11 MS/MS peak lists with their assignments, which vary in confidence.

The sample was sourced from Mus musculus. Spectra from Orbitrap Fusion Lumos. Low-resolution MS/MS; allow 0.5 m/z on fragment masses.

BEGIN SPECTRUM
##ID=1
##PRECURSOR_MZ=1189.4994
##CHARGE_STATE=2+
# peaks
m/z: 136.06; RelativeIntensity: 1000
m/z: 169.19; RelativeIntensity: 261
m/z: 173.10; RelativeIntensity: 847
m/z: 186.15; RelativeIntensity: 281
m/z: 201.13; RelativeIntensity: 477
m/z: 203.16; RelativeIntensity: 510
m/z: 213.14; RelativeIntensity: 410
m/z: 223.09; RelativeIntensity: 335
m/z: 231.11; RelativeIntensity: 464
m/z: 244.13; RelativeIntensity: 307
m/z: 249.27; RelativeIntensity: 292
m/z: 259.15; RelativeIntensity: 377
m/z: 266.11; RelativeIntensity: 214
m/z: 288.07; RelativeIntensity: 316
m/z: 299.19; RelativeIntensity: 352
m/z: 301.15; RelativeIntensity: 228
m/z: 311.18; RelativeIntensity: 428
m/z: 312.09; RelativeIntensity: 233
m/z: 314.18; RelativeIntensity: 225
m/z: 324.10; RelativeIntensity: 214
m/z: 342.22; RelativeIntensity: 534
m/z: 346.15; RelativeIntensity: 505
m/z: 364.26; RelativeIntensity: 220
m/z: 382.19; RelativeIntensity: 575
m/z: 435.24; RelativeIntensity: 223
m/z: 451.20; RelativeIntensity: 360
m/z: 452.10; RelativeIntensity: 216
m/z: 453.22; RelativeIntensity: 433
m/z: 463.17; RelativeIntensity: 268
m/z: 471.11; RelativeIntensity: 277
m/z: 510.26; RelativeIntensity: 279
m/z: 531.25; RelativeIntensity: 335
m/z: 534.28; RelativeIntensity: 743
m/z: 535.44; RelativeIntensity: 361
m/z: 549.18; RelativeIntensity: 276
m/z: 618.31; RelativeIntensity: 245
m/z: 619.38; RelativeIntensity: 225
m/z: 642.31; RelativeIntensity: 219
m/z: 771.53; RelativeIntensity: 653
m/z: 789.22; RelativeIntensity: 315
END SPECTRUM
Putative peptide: no peptide assigned
Measured neutral mass: 2376.984 Da

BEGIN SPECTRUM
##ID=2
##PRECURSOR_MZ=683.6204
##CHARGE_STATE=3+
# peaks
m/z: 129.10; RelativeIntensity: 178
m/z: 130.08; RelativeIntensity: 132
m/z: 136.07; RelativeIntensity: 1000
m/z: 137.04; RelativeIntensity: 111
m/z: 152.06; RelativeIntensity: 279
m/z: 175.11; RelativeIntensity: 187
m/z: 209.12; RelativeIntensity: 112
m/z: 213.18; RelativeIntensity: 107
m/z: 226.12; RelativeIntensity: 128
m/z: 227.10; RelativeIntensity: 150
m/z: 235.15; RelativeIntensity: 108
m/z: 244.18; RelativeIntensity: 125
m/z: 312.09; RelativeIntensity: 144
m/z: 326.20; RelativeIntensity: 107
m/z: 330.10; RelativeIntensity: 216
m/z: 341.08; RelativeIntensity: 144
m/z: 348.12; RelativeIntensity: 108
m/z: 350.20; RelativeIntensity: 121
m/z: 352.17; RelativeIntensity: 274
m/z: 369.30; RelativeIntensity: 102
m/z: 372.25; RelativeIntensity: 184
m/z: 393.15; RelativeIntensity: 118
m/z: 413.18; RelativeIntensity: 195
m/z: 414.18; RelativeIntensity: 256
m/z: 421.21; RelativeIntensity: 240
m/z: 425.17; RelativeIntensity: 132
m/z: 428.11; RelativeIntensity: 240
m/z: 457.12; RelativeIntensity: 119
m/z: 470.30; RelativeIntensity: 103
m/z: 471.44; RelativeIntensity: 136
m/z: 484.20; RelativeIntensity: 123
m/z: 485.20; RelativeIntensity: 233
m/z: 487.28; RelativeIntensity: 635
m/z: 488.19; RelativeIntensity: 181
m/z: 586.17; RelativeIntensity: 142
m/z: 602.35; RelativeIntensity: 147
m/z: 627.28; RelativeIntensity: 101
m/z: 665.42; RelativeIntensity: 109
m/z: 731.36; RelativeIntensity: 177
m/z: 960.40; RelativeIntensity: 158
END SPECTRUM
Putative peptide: no reliable match
Measured neutral mass: 2047.839 Da

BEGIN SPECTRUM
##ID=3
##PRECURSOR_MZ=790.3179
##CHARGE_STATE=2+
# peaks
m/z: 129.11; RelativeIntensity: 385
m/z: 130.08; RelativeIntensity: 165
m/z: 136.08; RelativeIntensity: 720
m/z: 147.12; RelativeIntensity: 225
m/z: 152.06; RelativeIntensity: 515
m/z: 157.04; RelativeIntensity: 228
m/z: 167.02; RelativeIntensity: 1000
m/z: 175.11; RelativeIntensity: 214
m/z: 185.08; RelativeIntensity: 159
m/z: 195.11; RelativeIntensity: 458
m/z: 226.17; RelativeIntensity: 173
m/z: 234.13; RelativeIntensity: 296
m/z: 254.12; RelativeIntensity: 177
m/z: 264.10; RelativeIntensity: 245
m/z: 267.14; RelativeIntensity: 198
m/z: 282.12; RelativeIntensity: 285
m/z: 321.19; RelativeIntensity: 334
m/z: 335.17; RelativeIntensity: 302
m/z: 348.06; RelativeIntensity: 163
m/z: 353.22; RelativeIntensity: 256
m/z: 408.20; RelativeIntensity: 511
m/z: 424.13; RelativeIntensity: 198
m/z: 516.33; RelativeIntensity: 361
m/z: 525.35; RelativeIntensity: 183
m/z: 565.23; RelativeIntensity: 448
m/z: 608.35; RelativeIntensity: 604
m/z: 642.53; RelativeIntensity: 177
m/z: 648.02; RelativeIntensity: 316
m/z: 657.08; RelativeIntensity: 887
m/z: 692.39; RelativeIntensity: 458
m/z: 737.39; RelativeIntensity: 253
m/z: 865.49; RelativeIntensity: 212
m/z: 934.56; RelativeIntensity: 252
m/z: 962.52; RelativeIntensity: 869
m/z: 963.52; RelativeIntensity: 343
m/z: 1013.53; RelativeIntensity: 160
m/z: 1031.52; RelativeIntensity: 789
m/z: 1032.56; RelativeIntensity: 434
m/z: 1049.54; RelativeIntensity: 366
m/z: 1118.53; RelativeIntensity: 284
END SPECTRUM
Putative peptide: VS[+79.9663]PS[+79.9663]PSQESLSSSK
How sure: 65%
Competing matches: VS[+79.9663]PSPS[+79.9663]QESLSSSK (confidence 30%)
Too few site-determining ions to place the modification firmly.
Measured neutral mass: 1578.621 Da
Matched peaks for the leading candidate:
y1-H2O: 129.11
y1: 147.12
y2: 234.13
b2: 267.14
y3: 321.19
y4: 408.20
y10²⁺: 525.35
y6: 608.35
y7: 737.39
y8: 865.49
y10: 1049.54
y11-H3PO4: 1118.53

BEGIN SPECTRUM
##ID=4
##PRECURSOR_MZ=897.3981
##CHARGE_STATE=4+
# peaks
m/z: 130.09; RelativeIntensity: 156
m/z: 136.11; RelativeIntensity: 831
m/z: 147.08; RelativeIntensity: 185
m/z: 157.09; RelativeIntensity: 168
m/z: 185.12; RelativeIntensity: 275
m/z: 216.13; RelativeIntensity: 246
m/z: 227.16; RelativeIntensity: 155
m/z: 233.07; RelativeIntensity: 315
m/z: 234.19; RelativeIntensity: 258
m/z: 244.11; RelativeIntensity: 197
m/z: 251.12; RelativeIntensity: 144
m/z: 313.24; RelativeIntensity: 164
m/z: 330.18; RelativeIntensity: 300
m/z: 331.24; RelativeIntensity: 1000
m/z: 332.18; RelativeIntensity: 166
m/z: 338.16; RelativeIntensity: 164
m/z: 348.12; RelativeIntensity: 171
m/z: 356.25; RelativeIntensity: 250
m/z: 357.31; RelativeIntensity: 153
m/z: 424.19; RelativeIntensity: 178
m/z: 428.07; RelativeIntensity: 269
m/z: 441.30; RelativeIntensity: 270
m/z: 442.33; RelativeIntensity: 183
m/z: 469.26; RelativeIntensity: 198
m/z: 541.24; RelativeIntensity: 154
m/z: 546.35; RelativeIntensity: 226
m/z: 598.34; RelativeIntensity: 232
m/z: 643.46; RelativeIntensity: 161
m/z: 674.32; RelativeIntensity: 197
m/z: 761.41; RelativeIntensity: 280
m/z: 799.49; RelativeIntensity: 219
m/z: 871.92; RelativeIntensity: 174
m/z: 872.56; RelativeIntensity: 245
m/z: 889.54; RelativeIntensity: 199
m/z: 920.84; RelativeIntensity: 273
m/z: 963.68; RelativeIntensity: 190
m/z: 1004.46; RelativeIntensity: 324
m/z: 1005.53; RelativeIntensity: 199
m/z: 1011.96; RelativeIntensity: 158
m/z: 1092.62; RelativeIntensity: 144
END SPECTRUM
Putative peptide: not identified
Measured neutral mass: 3585.563 Da

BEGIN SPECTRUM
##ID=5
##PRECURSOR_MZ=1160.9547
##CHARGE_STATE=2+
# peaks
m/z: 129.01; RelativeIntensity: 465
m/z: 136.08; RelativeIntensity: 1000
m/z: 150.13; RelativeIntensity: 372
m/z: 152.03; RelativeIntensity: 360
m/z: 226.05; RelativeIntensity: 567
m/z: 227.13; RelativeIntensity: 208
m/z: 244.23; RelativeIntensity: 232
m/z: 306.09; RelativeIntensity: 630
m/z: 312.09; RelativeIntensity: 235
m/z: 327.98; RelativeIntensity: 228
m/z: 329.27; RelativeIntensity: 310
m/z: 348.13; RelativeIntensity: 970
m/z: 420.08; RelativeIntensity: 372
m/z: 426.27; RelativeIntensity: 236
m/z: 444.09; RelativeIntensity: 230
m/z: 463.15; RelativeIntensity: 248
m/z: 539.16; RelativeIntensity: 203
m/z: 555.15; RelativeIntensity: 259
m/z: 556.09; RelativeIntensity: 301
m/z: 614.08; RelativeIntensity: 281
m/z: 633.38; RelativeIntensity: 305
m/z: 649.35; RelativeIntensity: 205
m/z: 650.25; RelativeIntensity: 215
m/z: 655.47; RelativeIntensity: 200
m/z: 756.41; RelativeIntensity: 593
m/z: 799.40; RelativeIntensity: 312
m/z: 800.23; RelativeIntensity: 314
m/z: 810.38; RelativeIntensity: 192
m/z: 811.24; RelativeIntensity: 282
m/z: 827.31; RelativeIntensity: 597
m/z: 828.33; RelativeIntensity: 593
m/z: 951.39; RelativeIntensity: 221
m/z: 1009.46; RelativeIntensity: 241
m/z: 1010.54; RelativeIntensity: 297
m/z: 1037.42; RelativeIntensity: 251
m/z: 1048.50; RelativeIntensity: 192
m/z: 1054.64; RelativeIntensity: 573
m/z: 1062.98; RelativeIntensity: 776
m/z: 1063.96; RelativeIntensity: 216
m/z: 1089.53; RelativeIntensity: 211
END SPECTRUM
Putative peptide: unidentified
Measured neutral mass: 2319.895 Da

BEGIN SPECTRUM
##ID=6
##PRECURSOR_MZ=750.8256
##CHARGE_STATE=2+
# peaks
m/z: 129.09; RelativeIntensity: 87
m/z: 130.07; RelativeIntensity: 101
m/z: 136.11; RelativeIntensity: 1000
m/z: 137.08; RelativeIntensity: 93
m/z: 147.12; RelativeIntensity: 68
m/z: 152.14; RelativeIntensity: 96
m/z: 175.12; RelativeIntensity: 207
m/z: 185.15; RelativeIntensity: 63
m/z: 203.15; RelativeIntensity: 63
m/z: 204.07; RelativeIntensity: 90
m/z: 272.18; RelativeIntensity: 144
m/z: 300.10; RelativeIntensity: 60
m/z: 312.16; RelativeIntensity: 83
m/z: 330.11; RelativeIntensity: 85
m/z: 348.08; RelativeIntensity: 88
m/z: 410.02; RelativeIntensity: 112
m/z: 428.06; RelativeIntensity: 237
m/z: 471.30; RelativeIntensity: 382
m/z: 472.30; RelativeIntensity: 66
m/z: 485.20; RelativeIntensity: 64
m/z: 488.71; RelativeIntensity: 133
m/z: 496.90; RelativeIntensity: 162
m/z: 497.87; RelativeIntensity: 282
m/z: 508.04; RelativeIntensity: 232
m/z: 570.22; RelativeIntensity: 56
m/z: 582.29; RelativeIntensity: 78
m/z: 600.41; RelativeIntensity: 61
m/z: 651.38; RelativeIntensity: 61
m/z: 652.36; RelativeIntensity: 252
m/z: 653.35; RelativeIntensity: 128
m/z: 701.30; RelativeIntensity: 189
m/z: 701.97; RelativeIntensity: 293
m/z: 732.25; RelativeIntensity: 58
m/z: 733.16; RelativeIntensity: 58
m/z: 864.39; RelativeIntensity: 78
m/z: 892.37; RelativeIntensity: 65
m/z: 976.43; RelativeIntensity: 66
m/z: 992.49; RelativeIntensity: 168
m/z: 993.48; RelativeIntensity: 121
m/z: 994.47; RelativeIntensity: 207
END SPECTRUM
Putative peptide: TTDSDTS[+79.9663]IEPGLGK
How sure: 40%
Competing matches: TTDSDT[+79.9663]SIEPGLGK (confidence 35%); TTDS[+79.9663]DTSIEPGLGK (confidence 10%)
Too few site-determining ions to place the modification firmly.
Measured neutral mass: 1499.637 Da
Matched peaks for the leading candidate:
y1-H2O: 129.09
y1-NH3: 130.07
y1: 147.12
a2: 175.12
b2-H2O: 185.15
b2: 203.15
y2: 204.07
y5: 471.30
y5 iso1: 472.30
y6-H2O: 582.29
y6: 600.41
y13-H3PO4²⁺: 651.38
prec-H3PO4²⁺: 701.97

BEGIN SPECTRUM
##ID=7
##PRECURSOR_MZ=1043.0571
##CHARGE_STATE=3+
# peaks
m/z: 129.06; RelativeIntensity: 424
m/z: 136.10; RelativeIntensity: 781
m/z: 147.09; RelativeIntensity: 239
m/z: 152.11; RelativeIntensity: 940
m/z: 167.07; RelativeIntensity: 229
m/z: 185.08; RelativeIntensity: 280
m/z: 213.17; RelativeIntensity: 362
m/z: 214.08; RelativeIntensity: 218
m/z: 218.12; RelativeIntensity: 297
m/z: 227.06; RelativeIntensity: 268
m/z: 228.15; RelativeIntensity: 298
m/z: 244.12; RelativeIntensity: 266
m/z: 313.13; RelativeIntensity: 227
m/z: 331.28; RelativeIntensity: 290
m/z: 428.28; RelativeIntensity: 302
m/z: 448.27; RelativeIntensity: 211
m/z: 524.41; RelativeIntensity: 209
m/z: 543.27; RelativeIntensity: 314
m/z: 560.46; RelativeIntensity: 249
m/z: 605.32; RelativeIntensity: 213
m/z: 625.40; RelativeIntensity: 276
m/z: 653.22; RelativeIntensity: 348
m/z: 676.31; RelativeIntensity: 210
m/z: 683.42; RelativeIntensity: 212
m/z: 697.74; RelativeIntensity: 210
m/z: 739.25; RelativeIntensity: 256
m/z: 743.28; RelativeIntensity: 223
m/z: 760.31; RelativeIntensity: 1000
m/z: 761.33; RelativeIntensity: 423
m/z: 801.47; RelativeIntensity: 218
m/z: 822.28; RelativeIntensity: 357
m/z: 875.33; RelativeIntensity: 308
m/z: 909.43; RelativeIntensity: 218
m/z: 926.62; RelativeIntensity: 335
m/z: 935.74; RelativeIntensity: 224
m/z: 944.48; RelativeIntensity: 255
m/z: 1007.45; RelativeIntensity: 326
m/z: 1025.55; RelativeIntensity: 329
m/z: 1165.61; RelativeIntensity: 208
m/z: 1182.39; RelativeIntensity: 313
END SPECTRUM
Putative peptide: no reliable match
Measured neutral mass: 3126.149 Da

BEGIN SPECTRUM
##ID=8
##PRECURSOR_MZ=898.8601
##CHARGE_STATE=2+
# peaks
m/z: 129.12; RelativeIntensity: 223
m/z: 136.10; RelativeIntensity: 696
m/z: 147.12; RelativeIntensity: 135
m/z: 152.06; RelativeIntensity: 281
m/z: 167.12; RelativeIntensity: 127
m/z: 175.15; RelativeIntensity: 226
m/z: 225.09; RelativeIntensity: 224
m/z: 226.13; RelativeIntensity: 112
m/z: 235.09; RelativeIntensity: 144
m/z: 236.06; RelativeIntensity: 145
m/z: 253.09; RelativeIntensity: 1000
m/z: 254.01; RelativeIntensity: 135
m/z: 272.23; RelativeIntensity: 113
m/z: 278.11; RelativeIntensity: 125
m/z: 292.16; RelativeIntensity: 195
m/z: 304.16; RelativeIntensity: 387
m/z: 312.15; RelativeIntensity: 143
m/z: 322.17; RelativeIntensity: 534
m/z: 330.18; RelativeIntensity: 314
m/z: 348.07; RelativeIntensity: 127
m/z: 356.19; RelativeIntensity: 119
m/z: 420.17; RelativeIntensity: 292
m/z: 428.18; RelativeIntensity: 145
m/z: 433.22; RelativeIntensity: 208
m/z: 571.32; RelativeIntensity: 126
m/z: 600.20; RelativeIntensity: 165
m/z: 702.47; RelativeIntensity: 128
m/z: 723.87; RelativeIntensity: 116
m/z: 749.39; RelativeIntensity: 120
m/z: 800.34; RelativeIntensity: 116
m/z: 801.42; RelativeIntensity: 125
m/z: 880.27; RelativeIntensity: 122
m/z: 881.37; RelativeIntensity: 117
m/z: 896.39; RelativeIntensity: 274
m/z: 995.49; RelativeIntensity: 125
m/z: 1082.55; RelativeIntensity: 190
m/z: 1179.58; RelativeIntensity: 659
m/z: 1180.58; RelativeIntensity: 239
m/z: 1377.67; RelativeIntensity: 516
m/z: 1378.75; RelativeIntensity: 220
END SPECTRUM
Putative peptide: DHS[+79.9663]PTPSVFNSDEER
How sure: 99%
Competing matches: nothing close
Monoisotopic mass: 1795.7050 Da; Mass error: +0.3 ppm; Bond coverage: 10 of 14; Measured neutral mass: 1795.706 Da
Matched peaks:
y1: 175.15
a2: 225.09
b2-H2O: 235.09
b2-NH3: 236.06
b2: 253.09
y2: 304.16
b3-H3PO4: 322.17
b3: 420.17
y3: 433.22
b5-H2O: 600.20
y13-H3PO4²⁺: 723.87
y6: 749.39
y7: 896.39
y8: 995.49
y9: 1082.55
y10: 1179.58
y10 iso1: 1180.58
y12: 1377.67
y12 iso1: 1378.75

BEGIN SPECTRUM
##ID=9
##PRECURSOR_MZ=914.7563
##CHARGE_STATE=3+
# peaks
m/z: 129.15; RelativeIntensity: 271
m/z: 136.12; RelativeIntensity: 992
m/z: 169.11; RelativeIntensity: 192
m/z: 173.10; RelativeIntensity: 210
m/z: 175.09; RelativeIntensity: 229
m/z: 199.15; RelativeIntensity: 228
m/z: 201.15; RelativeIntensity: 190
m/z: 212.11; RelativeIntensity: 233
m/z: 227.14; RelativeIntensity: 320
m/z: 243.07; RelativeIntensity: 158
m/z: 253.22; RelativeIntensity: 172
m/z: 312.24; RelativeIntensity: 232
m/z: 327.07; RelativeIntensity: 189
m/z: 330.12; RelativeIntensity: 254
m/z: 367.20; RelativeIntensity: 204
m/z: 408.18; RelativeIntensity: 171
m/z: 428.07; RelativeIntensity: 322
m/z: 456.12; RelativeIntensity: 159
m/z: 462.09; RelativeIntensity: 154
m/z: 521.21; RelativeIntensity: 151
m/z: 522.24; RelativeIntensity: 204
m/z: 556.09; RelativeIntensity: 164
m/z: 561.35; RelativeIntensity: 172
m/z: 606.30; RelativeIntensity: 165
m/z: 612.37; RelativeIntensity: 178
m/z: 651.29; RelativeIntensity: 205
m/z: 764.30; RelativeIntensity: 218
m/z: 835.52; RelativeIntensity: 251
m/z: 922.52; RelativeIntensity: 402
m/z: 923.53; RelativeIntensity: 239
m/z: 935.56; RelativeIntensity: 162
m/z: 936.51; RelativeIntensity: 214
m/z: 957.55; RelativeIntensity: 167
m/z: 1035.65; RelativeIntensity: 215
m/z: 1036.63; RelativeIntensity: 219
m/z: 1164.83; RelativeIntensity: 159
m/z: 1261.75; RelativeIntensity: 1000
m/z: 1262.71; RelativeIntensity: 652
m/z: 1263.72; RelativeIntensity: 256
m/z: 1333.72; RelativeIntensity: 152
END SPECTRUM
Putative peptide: not identified
Measured neutral mass: 2741.247 Da

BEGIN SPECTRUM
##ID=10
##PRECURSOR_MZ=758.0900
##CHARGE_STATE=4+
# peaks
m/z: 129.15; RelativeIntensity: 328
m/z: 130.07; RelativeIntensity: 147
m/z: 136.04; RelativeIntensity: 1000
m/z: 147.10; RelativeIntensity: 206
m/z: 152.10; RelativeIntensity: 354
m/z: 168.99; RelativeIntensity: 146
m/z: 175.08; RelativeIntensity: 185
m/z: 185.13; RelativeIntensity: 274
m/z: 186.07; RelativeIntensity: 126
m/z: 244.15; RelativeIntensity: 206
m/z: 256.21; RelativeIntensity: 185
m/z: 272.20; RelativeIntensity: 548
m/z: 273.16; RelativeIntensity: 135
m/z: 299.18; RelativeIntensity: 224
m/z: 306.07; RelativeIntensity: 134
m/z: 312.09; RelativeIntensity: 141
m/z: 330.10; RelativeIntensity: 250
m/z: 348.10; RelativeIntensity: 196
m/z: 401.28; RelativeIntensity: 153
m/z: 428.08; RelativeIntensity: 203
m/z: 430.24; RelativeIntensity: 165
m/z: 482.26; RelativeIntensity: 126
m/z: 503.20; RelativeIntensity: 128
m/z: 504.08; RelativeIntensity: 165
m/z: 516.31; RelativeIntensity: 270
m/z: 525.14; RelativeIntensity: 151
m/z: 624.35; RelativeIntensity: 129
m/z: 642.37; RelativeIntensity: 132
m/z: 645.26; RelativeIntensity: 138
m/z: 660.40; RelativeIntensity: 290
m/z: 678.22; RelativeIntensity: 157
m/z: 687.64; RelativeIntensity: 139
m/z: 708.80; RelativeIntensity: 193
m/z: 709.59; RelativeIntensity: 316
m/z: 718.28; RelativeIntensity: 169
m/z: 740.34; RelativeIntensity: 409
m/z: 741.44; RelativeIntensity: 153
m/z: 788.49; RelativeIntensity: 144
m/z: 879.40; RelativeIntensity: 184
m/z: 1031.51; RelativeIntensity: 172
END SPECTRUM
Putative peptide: unassigned
Measured neutral mass: 3028.331 Da

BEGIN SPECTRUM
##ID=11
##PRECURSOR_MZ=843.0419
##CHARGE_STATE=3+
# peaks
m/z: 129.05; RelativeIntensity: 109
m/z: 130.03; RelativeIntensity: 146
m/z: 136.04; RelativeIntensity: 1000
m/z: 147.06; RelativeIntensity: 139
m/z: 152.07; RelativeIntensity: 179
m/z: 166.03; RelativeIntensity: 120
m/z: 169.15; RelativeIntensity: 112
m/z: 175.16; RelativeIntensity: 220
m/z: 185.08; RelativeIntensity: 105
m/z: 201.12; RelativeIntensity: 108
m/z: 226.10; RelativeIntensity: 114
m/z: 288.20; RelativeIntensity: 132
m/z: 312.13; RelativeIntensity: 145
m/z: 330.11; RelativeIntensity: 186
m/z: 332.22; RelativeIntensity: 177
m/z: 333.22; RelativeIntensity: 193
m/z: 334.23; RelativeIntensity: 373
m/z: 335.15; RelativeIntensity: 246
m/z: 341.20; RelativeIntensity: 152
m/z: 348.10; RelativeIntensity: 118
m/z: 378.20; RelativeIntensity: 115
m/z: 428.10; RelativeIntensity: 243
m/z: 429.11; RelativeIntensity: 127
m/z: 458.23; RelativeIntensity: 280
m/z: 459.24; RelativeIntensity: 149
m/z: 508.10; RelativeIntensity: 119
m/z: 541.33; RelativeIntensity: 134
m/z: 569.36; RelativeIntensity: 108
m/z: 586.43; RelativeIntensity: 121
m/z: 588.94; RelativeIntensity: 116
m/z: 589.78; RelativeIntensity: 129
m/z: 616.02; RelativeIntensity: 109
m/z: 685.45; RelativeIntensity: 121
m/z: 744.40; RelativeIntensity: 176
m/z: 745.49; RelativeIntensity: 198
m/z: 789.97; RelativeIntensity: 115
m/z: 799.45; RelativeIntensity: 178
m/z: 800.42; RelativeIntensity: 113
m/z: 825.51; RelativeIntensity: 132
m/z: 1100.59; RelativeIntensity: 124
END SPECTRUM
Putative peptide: no peptide assigned
Measured neutral mass: 2526.104 Da